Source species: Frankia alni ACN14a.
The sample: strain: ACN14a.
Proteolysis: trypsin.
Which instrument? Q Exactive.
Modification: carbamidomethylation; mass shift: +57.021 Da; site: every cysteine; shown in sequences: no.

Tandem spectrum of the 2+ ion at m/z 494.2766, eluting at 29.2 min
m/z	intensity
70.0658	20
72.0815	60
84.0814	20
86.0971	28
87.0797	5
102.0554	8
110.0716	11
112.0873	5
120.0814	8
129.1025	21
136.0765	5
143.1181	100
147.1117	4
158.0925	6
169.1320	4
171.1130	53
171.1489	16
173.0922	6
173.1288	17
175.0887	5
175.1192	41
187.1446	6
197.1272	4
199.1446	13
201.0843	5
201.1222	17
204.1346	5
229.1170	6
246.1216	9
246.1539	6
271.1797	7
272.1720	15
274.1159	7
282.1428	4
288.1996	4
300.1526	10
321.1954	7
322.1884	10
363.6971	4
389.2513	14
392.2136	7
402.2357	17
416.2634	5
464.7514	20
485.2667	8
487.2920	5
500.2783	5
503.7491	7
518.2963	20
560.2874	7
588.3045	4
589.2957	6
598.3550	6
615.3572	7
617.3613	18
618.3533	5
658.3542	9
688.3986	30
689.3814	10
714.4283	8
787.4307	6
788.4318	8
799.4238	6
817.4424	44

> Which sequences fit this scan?
- AVEAVETLR (99%)

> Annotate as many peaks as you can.
- y1, 175.1192
- y2, 288.1996
- y3, 389.2513
- y4, 518.2963
- y5, 617.3613
- y6, 688.3986
- y7, 817.4424
- b2, 171.1130
- b3, 300.1526
- y1-NH3, 158.0925
- y2-NH3, 271.1797
- y4-H2O, 500.2783
- y7-H2O, 799.4238
- b3-H2O, 282.1428
- a2, 143.1181
- prec-H2O^2+, 485.2667
- int. VE-CO, 201.1222
- int. VE, 229.1170
- Imm-V, 72.0815
- Imm-L/I, 86.0971
- Imm-E, 102.0554
- Imm-R-NH3, 112.0873

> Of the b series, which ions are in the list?
b2 and b3.

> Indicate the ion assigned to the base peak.
Ion a2 is the peak at m/z 143.1181: the first 2 residues (AV), charge 1+, minus CO.

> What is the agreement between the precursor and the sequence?
m/z calculated: 494.2771. Resulting error: -1.0 ppm.